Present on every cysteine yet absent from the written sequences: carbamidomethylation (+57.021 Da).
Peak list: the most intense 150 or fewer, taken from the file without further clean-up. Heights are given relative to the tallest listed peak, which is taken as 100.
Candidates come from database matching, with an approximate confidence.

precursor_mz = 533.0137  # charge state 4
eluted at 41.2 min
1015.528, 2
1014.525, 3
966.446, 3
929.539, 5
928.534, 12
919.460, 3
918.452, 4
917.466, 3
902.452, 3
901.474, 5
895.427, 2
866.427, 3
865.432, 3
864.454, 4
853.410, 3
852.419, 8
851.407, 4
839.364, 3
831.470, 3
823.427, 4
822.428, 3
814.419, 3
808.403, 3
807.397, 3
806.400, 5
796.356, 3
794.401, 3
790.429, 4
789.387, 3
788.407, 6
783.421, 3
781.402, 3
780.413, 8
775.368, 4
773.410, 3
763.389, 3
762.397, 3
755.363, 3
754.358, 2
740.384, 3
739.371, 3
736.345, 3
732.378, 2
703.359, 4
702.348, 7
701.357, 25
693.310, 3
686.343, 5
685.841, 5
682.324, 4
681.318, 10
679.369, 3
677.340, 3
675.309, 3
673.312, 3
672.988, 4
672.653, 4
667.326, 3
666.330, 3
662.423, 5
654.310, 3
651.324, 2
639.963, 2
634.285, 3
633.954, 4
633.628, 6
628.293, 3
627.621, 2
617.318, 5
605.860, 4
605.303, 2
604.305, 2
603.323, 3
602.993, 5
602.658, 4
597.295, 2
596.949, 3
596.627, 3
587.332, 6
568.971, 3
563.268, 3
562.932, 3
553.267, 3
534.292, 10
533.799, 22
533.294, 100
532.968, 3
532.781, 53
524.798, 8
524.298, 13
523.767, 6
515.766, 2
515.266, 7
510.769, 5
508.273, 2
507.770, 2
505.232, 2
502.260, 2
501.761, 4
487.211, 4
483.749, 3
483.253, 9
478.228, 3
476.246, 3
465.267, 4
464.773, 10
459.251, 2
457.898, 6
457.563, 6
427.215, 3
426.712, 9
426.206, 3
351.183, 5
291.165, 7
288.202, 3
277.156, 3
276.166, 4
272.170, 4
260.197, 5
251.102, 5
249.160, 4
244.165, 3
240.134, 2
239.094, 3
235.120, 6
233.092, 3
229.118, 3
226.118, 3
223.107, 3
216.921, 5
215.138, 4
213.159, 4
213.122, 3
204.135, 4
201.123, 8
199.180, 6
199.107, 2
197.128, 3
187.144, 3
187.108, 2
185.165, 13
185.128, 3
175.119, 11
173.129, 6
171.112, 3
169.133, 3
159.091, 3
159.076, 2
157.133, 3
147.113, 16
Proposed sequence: IVETHNEEYPHTFQISGK
Assignment confidence: high
Next best: n/a
Formula: C95H141N25O31
Precursor mass error: +1.5 ppm
Backbone bonds with an ion: 12 of 17
Order not fixed by the main ion series: N6-Y9, F13-I15
Ions assigned: y1 +K (147.113); y2 +G (204.135); y3 +S (291.165); y6 +FQI (679.369); y7 +T (780.413); y8 +H (917.466); y8 2+ (459.251); y9 +P (1014.525); y9 2+ (507.770); y13 2+ (775.368); y14 3+ +H (562.932); y15 3+ +T (596.627); y17 3+ +VE (672.653); b2 +IV (213.159); b11 2+ (675.309); y2-NH3 (187.108); y7-NH3 (763.389); a2 (185.165); y9 2+ 13C (508.273); y14 3+ 13C (563.268); y17 3+ 13C (672.988); y9 13C (1015.528)
Probably mixed in: YSIPVNDTR, charge 2, m/z 532.77; its peaks: y1 (175.119); b2 (251.102); y2 (276.166); y4 (505.232); y5 (604.305); y6 (701.357); y8 (901.474)

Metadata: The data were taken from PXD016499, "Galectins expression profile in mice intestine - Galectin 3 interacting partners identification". The sample originates from Mus musculus. Experimental condition: strain: C57BL/6; material: jejunum enterocytes. The peptides result from digestion with trypsin. The experiment used HCD for fragmentation.